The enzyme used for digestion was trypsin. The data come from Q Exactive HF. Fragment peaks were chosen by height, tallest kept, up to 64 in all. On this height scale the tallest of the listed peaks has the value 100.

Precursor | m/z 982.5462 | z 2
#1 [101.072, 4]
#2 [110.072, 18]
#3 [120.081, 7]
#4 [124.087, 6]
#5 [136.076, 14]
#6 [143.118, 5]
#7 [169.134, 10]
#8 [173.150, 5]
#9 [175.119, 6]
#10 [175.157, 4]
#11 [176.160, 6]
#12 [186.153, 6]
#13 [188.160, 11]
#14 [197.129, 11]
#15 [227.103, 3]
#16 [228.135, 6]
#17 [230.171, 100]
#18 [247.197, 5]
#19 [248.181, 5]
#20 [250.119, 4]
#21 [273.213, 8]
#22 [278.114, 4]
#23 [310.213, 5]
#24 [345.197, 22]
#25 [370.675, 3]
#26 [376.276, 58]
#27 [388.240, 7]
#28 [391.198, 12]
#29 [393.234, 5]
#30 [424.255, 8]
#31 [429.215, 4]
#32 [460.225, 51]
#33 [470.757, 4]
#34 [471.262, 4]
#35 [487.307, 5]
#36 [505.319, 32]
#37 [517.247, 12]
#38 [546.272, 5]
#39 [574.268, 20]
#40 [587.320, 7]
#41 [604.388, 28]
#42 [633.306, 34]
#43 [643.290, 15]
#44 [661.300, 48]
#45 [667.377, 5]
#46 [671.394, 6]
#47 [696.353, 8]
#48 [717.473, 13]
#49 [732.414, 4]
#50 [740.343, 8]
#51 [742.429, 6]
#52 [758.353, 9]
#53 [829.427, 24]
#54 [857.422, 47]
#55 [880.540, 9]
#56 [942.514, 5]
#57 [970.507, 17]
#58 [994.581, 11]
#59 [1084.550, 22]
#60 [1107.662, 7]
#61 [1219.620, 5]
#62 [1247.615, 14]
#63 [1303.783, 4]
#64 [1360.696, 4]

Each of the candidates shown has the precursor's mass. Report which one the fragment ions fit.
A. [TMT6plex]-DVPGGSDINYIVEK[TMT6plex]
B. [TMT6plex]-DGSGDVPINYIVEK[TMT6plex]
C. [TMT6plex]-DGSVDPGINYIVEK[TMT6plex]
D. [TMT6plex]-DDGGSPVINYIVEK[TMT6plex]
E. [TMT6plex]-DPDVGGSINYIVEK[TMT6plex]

D, sequence [TMT6plex]-DDGGSPVINYIVEK[TMT6plex]. Matches (b and y ions) = 13 for A, 16 for B, 13 for C, 19 for D and 13 for E.

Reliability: almost certain, 99%
Fragment assignments:
- whole tag, 230.171
- y1, 376.276
- b2, 460.225
- b5, 661.300
- b7, 857.422
- a5, 633.306
- y2, 505.319
- y3, 604.388
- a7, 829.427
- b9, 1084.550
- b1, 345.197
- b4, 574.268
- b8, 970.507
- b5-H2O, 643.290
- imm. Y, 136.076
- b10, 1247.615
- y4, 717.473
- b3, 517.247
- int(INY), 391.198
- int(PV), 197.129
- y6, 994.581
- int(PV-CO), 169.134
- b6, 758.353
- y5, 880.540
- int(PVIN), 424.255
- b6-H2O, 740.343
- y7, 1107.662
- int(PVINY), 587.320
- int(IN), 228.135
- a4, 546.272
- a10, 1219.620
- a8, 942.514
- y2-H2O, 487.307
- int(PVI), 310.213
- y9, 1303.783
- int(NY), 278.114
- b11, 1360.696
- int(NY-CO), 250.119